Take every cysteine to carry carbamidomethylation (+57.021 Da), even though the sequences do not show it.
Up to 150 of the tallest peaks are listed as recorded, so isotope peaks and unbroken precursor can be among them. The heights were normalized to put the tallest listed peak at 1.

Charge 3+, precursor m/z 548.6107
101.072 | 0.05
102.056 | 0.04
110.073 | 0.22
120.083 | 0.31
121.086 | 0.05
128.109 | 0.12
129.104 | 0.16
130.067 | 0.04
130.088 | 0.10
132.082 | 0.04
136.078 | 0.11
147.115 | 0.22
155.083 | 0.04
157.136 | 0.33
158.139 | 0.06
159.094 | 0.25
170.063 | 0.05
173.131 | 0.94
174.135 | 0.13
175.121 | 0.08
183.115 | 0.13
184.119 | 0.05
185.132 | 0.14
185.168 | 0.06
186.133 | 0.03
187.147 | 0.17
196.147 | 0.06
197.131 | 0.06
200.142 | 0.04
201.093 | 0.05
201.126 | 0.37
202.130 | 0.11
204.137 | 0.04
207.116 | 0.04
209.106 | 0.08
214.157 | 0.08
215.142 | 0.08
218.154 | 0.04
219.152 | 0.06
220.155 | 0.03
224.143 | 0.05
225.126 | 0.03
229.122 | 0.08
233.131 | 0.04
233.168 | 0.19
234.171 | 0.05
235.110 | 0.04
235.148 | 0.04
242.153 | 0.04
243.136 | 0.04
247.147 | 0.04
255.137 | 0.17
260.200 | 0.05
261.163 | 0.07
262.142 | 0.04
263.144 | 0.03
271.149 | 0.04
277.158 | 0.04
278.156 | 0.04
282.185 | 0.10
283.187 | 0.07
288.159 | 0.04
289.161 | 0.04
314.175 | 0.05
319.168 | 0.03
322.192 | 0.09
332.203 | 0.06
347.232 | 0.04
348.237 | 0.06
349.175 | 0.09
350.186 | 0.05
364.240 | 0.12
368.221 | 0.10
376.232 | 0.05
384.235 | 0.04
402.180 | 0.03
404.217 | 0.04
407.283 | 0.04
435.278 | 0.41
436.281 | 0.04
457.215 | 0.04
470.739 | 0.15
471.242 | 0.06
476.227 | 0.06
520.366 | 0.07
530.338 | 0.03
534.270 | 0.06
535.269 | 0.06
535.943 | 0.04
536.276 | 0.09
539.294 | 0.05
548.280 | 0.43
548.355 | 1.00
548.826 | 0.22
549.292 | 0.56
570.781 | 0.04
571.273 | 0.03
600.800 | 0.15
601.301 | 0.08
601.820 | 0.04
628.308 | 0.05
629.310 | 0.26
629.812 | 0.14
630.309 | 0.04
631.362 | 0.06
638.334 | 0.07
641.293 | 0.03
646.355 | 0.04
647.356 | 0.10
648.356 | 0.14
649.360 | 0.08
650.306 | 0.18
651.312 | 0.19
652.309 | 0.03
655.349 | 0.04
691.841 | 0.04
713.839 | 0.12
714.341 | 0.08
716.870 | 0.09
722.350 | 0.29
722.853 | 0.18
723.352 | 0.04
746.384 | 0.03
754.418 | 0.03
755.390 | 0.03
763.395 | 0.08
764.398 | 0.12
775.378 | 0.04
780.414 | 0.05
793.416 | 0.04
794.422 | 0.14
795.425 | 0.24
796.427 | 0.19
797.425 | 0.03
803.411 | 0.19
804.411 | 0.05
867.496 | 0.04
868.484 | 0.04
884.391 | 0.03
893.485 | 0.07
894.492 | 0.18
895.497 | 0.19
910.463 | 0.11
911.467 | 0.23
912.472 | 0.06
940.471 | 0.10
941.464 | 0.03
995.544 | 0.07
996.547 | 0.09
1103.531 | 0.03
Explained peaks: 175.12: y1 +R, 631.36: y5, 746.38: y6 +D, 803.41: y7 +G, 940.47: y8 +H, 470.74: y8 2+, 1103.53: y9 +Y, 600.80: y10 2+ +P, 629.31: y11 2+ +G, 722.35: y12 2+ +W, 201.13: b2 +SI, 713.84: y12-NH3 2+, 183.12: b2-H2O, 173.13: a2, 101.07: Imm-Q, 110.07: Imm-H, 136.08: Imm-Y, 159.09: Imm-W, 174.14: a2 13C, 202.13: b2 13C, 471.24: y8 2+ 13C, 601.30: y10 2+ 13C, 629.81: y11 2+ 13C, 630.31: y11 2+ 13C2, 714.34: y12-NH3 2+ 13C, 722.85: y12 2+ 13C, 723.35: y12 2+ 13C2, 804.41: y7 13C
Assignment: SIWGPYHGDNQTLR (99%)
Chemical formula: C73H106N22O22
Intensity explained: 28%
Backbone bonds with an ion: 9 of 13
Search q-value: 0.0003
Source protein: DNA-binding response regulator (CKN69_03195, A0A2R7ZQL4)
Position in protein: 181-194
Species: Carnobacterium divergens
Precursor neutral mass: 1642.810 Da
Residues whose order the peaks leave open: S1-I2, N10-L13
Probably co-isolated: AIFISEDATK (2+), giving 147.12: y1, 185.13: b2, 332.20: b3, 650.31: y6, 763.40: y7, 910.46: y8

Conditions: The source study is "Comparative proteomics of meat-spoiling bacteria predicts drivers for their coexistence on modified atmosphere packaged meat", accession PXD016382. The sample: material: bacterial cells; medium: meat simulation medium; time: exponential growth phase. The digest was prepared with trypsin. The fragmentation method was HCD, and the measurements were made on Q Exactive HF-X.